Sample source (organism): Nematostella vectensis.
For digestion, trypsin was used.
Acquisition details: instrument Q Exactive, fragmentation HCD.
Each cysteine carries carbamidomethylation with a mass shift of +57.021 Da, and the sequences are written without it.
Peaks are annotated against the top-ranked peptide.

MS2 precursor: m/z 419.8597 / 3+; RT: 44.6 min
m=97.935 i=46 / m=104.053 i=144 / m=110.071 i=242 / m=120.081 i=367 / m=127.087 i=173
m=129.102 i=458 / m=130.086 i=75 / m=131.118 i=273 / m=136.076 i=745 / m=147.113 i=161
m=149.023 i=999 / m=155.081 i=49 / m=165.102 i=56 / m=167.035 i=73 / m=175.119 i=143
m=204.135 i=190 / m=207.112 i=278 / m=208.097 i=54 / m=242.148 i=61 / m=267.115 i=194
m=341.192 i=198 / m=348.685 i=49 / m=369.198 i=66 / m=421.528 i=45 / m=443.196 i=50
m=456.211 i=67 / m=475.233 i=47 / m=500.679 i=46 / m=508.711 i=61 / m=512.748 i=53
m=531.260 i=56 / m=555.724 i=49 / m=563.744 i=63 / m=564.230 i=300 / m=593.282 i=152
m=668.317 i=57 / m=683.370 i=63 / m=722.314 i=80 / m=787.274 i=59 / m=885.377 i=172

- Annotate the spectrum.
  147.113 y1, 204.135 y2, 341.192 y3, 456.211 y4, 593.282 y5, 722.314 y6, 885.377 y7, 443.196 y7 2+, 508.711 y8 2+, 242.148 b2, 129.102 y1-H2O, 130.086 y1-NH3, 563.744 y9-H2O 2+, 564.230 y9-NH3 2+, 104.053 immonium M, 110.071 immonium H, 136.076 immonium Y

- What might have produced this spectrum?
  1. LQMYEHDHGK 99%

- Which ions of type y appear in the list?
  y1, y2, y3, y4, y5, y6, y7 and y8.

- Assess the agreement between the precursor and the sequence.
  -2.8 ppm, based on a calculated m/z of 419.8609.